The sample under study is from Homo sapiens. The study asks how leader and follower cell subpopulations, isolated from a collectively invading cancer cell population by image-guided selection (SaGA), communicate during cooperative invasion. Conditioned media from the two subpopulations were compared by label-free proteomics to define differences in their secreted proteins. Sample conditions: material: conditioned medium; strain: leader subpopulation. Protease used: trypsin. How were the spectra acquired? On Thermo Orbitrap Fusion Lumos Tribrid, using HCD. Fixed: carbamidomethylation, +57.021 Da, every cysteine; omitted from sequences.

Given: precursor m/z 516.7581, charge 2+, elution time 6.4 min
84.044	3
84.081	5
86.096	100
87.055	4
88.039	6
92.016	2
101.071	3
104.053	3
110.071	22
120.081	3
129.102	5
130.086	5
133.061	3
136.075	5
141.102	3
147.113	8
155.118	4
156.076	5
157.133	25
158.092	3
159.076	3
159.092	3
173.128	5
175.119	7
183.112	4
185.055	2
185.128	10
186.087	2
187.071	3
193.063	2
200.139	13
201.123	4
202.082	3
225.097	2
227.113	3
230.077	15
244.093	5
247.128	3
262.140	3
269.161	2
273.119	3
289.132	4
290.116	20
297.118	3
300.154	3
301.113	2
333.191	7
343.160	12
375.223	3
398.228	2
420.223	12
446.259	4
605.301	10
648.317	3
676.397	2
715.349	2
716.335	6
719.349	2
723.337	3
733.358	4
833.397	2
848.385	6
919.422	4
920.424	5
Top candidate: LADQGQSWK
Certainty: confident
PTMs: none | Precursor mass error: -1.9 ppm | Intensity explained: 57% | Bonds covered: 7 of 8 | Protein: Glutathione S-transferase P (GSTP1, P09211) | Residues: 22-30 | Taxon: Homo sapiens | Observed mass: 1031.502 Da
Fragment assignments:
84.044	3 "Q-NH3 immonium"
84.081	5 "K-NH3 immonium"
86.096	100 "L/I immonium"
87.055	4 "?"
88.039	6 "D immonium"
92.016	2 "?"
101.071	3 "Q immonium"
104.053	3 "?"
110.071	22 "?"
120.081	3 "?"
129.102	5 "y1-H2O"
130.086	5 "y1-NH3"
133.061	3 "?"
136.075	5 "?"
141.102	3 "?"
147.113	8 "y1"
155.118	4 "?"
156.076	5 "?"
157.133	25 "a2"
158.092	3 "int QG-CO"
159.076	3 "int AD-CO"
159.092	3 "W immonium"
173.128	5 "?"
175.119	7 "?"
183.112	4 "?"
185.055	2 "?"
185.128	10 "b2"
186.087	2 "int QG"
187.071	3 "int AD"
193.063	2 "?"
200.139	13 "?"
201.123	4 "?"
202.082	3 "?"
225.097	2 "?"
227.113	3 "?"
230.077	15 "?"
244.093	5 "int DQ"
247.128	3 "?"
262.140	3 "?"
269.161	2 "?"
273.119	3 "int GQS"
289.132	4 "?"
290.116	20 "?"
297.118	3 "?"
300.154	3 "b3"
301.113	2 "int DQG"
333.191	7 "y2"
343.160	12 "?"
375.223	3 "?"
398.228	2 "?"
420.223	12 "y3"
446.259	4 "?"
605.301	10 "y5"
648.317	3 "?"
676.397	2 "?"
715.349	2 "y6-H2O"
716.335	6 "y6-NH3"
719.349	2 "?"
723.337	3 "?"
733.358	4 "y6"
833.397	2 "?"
848.385	6 "y7"
919.422	4 "y8"
920.424	5 "?"